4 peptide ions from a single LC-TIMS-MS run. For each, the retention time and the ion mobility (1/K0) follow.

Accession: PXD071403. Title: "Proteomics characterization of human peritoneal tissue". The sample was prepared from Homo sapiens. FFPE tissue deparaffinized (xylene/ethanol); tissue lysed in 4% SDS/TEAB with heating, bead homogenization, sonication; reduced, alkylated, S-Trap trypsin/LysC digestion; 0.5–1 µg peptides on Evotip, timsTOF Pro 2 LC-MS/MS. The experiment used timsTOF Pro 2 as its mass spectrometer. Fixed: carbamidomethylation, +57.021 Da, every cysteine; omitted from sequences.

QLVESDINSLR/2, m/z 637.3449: 63.0 min, 1/K0 0.934
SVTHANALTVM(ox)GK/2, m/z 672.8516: 31.8 min, 1/K0 0.983
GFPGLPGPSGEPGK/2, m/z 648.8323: 67.8 min, 1/K0 0.880
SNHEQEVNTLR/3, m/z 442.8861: 27.8 min, 1/K0 0.760